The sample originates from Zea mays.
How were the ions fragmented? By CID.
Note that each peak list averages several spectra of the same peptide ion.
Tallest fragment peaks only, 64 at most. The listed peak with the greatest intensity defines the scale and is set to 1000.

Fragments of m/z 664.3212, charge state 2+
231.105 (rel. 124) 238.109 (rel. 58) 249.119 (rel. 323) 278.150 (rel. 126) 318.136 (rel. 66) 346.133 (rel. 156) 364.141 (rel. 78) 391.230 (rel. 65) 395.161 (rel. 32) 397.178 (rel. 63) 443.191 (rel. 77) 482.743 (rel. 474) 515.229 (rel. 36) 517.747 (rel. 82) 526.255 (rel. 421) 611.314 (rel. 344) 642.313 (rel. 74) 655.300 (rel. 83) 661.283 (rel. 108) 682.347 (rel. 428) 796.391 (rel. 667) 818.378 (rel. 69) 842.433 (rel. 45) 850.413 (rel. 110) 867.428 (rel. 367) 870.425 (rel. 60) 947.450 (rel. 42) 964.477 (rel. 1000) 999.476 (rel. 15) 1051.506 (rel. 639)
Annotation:
- a2, 249.119
- y2, 278.150
- b3-H2O, 346.133
- b3, 364.141
- y3, 391.230
- b4-H2O, 443.191
- y9^2+, 482.743
- y10-NH3^2+, 517.747
- y10^2+, 526.255
- y5, 611.314
- precursor-H2O^2+, 655.300
- y6, 682.347
- y7, 796.391
- y8, 867.428
- y9-NH3, 947.450
- y9, 964.477
- y10, 1051.506
ID: EFSPANAGYLMK, probability 0.99
PTMs: none
Formula: C60H90N14O18S
Explained intensity: 86%
Residues whose order the peaks leave open: E1-F2, G8-Y9, M11-K12